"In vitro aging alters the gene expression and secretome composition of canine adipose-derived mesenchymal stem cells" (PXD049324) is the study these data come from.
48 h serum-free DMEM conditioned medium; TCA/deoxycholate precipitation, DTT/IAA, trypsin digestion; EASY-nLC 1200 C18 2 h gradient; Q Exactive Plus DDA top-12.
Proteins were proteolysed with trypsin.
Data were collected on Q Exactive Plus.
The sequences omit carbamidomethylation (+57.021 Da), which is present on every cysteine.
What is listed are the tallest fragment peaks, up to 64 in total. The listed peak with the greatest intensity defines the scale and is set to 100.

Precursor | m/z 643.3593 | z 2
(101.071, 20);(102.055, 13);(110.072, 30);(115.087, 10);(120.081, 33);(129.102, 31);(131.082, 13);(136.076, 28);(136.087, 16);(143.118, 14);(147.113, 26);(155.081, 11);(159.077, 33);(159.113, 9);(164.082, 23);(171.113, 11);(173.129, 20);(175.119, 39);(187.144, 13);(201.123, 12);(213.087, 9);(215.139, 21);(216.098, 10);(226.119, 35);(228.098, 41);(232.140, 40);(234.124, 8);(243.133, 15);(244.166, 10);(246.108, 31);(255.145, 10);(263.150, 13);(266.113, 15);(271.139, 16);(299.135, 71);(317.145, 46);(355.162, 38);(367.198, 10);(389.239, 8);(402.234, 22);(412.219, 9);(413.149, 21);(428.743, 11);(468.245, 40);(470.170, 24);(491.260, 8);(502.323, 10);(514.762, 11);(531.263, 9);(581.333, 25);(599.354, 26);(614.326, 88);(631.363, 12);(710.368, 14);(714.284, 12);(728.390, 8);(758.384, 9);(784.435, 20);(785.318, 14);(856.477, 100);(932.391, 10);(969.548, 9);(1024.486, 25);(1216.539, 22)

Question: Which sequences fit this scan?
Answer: TGSAIPQELLEK
How sure: 90%

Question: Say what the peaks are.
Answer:
147.113,y1
389.239,y3
502.323,y4
631.363,y5
856.477,y7
428.743,y7++
159.077,b2
246.108,b3
317.145,b4
129.102,y1-H2O
228.098,b3-H2O
299.135,b4-H2O
412.219,b5-H2O
131.082,a2
216.098,internal-GSA
355.162,internal-PQE
468.245,internal-IPQE
710.368,internal-PQELLE
101.071,imm Q
102.055,imm E

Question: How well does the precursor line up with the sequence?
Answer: The calculated m/z equals 643.3535; accordingly, the error equals +8.9 ppm.

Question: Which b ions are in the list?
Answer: b2, b3 and b4.

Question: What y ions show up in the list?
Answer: y1, y3, y4, y5 and y7.

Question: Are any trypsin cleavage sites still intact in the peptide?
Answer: Zero missed sites.